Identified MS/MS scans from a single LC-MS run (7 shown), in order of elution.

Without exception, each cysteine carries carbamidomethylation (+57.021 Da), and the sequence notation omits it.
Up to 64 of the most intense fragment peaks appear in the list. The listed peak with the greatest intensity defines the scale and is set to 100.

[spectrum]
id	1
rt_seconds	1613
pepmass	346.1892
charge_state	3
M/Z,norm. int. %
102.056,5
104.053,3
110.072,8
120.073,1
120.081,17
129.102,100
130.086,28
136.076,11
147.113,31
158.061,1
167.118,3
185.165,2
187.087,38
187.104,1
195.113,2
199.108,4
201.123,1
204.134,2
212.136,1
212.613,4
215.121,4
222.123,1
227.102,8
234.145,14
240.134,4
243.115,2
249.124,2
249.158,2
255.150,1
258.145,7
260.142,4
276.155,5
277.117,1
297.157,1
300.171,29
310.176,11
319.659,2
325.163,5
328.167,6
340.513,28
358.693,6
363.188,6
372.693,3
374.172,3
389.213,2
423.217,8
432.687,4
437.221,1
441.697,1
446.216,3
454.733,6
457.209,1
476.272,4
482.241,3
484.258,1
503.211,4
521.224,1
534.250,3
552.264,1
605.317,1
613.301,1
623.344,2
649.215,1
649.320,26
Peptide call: KMKPEFEK
How sure: 0.99
Taxon: Homo sapiens
Interpreted peaks: y1-18 129.102, y1 147.113, y1-17 130.086, prec-17^3+ 340.513, y5 649.320, Imm-F 120.081, b4-18^2+ 234.145, y3 423.217, y2-18 258.145, y7^2+ 454.733, y2 276.155, Imm-E 102.056, y5^2+ 325.163, int(PEFE) 503.211, b2 260.142, int(PEF) 374.172, Imm-M 104.053, y4-18 534.250, y7-17^2+ 446.216, b6-17^2+ 372.693, y6^2+ 389.213, b2-17 243.115, y4 552.264

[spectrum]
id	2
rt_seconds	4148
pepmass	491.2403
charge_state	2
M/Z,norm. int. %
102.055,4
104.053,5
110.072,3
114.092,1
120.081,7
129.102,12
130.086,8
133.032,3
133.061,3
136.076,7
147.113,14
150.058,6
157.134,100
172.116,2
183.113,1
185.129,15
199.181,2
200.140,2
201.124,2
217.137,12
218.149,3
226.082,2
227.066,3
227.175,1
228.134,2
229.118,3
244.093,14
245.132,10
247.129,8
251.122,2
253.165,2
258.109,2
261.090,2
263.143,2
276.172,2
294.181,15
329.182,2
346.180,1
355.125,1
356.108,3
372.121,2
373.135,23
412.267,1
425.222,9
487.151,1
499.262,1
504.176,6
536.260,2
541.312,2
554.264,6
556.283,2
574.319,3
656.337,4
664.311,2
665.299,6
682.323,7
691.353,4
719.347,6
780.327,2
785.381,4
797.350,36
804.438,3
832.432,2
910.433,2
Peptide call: AIN(deam)QEMFK
How sure: 0.99
Taxon: Homo sapiens
Interpreted peaks: a2 157.134, y6 797.350, int(N(deam)QE) 373.135, b2 185.129, y2 294.181, y1 147.113, int(N(deam)Q) 244.093, y1-18 129.102, y3 425.222, y1-17 130.086, Imm-F 120.081, y5 682.323, int(N(deam)QEM) 504.176, y4 554.264, y5-17 665.299, Imm-M 104.053, Imm-E 102.055, int(IN(deam)) 229.118, int(IN(deam)-28) 201.124, y6-17 780.327, y4-18 536.260, y5-18 664.311, y2-18 276.172, int(QE) 258.109, int(EM) 261.090, y7 910.433, int(N(deam)QE-18) 355.125

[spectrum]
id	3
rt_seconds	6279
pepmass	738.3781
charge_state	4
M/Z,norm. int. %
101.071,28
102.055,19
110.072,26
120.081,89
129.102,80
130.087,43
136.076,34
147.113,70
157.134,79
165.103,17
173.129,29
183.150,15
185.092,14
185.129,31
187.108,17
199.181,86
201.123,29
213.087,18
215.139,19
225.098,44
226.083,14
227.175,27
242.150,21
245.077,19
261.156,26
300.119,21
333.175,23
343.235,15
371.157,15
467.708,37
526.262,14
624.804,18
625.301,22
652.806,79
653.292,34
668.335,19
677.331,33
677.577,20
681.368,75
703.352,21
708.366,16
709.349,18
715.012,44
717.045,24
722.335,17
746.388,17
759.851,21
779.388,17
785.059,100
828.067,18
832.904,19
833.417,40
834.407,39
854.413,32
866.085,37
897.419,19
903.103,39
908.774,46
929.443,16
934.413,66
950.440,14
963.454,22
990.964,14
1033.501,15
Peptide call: ILQNEPLPERLEVN(deam)GRESEEENLNK
How sure: 0.85
Taxon: Homo sapiens
Interpreted peaks: y20^3+ 785.059, a2 199.181, y1-18 129.102, y11^2+ 652.806, y1 147.113, y23^3+ 908.774, y18^3+ 715.012, y1-17 130.087, y22^3+ 866.085, Imm-Q 101.071, b2 227.175, y2 261.156, y13^2+ 759.851, Imm-E 102.055, y21^3+ 828.067

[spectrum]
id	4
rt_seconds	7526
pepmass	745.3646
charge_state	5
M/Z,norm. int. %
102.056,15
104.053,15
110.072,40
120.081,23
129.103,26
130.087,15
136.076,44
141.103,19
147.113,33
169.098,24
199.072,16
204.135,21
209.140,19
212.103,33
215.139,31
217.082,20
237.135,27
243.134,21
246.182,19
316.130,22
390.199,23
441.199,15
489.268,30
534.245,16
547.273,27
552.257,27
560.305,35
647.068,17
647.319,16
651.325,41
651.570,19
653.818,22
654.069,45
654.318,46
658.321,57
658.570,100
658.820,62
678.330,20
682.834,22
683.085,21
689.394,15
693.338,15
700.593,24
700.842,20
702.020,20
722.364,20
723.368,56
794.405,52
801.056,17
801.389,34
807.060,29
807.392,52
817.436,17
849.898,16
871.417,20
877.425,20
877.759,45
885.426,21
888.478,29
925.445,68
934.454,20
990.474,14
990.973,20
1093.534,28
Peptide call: EWVHVAPLPDTYRGPYREDHPNPAMAYANEVK
How sure: 0.90
Taxon: Homo sapiens
Interpreted peaks: y8 925.445, y6 723.368, y7 794.405, b20^3+ M+1 807.392, b22^3+ M+1 877.759, Imm-Y 136.076, b5 651.325, Imm-H 110.072, y5 560.305, y1 147.113, y4 489.268, b20^3+ 807.060, y10 1093.534, y10^2+ 547.273, b4 552.257, y1-18 129.103, b2 316.130, b6 722.364, b22^3+ 877.425, y2 246.182, b4-18 534.245, y1-17 130.087, a1 102.056, Imm-M 104.053

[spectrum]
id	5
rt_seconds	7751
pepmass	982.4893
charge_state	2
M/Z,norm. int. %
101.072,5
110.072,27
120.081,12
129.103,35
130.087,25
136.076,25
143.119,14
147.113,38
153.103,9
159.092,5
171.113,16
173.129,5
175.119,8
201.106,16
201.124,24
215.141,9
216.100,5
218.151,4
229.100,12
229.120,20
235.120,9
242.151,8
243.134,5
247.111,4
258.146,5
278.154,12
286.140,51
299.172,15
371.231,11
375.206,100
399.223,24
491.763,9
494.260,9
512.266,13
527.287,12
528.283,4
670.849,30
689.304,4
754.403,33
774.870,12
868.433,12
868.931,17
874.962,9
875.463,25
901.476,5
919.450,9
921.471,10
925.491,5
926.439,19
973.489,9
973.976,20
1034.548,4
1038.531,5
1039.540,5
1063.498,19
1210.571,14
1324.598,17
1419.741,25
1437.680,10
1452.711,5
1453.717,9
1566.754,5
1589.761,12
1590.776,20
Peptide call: DIGLQINFHGDELHPMK
How sure: 0.99
Taxon: Homo sapiens
Interpreted peaks: y3 375.206, b3 286.140, y1 147.113, y1-18 129.103, b7 754.403, Imm-H 110.072, y1-17 130.087, a2 201.124, b4 399.223, prec-17^2+ 973.976, b2 229.120, b14 M+1 1590.776, y8 926.439, y9 1063.498, y11 1324.598, y15^2+ M+1 868.931, int(IG) 171.113, int(PM-28) 201.106, int(GLQ) 299.172, b11 1210.571, int(IG-28) 143.119, y4 512.266, b5 527.287, Imm-F 120.081, y2 278.154, y13-17^2+ 774.870, y15^2+ 868.433, b14 1589.761, int(PM) 229.100, a4 371.231, y12 1437.680, int(HP) 235.120, int(EL-28) 215.141, prec-18^2+ 973.489, int(LQ) 242.151, b9 M+1 1039.540, Imm-Q 101.072, b13 1452.711, a3 258.146, b8 901.476, int(EL) 243.134, b9 1038.531

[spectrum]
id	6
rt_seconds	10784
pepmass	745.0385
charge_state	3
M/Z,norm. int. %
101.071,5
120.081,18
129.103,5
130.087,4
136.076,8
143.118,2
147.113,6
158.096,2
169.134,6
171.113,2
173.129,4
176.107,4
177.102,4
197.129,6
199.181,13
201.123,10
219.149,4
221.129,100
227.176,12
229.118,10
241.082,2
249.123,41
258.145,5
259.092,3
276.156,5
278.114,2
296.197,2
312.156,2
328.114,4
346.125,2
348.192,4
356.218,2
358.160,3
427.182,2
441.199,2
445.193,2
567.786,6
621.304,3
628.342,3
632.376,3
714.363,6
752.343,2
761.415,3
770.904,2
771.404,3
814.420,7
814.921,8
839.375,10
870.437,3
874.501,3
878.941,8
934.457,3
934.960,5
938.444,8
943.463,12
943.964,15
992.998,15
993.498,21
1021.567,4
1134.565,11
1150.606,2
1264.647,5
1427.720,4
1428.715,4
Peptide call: TFVEESIYNEFLERTVEK
How sure: 0.99
Taxon: Homo sapiens
Interpreted peaks: a2 221.129, b2 249.123, y16^2+ M+1 993.498, Imm-F 120.081, y15^2+ M+1 943.964, y16^2+ 992.998, y15^2+ 943.463, int(VE) 229.118, int(SI) 201.123, y14^2+ 878.941, Imm-Y 136.076, y13^2+ M+1 814.921, y13^2+ 814.420, y11^2+ 714.363, y1 147.113, y2 276.156, y2-18 258.145, y10 1264.647, y1-18 129.103, y15-18^2+ M+1 934.960, y8 1021.567, y11 M+1 1428.715, b3 348.192, int(EES-18) 328.114, int(SI-28) 173.129, y1-17 130.087, y11 1427.720, y5 632.376, y6 761.415, y7 874.501, y15-18^2+ 934.457, y14-17^2+ 870.437, int(VEE) 358.160, y12^2+ M+1 771.404, int(EE) 259.092, y12^2+ 770.904, int(EE-18) 241.082, int(VEES) 445.193, int(EES) 346.125, y9 1150.606, int(YN) 278.114

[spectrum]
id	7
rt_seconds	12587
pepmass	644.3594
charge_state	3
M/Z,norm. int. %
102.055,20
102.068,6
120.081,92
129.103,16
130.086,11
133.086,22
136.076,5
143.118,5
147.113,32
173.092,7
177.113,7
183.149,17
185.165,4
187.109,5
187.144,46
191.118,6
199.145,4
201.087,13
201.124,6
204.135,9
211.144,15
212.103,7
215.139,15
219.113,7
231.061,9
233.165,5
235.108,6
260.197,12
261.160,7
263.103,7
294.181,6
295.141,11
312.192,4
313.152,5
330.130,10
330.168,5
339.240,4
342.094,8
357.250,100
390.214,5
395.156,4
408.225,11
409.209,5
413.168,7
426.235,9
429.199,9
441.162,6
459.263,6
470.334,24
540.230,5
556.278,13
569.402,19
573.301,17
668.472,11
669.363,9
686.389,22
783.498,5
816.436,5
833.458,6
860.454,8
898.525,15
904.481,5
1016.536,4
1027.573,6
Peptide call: NPTLFIFAEN(deam)DVVIPLK
How sure: 0.99
Taxon: Homo sapiens
Interpreted peaks: y3 357.250, Imm-F 120.081, int(TL-28) 187.144, y1 147.113, y4 470.334, b6 686.389, Imm-E 102.055, y5 569.402, int(IP-28) 183.149, b5 573.301, y1-18 129.103, y8 898.525, int(IP) 211.144, int(TL) 215.139, int(AE) 201.087, b5-17 556.278, y2 260.197, b4-18 408.225, b3-18 295.141, y1-17 130.086, y6 668.472, int(N(deam)DV) 330.130, b6-17 669.363, int(N(deam)D) 231.061, int(N(deam)DVV) 429.199, b4 426.235, int(LF) 261.160, int(AE-28) 173.092, int(FA) 219.113, b2 212.103, b7 833.458, int(FA-28) 191.118, int(PTLF) 459.263, int(PTL-18) 294.181, y9 1027.573, int(LF-28) 233.165, b4-17 409.209, y7 783.498, b7-17 816.436, b3 313.152, int(PTL) 312.192, int(VV) 199.145, y3-18 339.240

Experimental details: The origin of the sample is Homo sapiens. Proteolytic enzyme: trypsin. Fragmentation | HCD.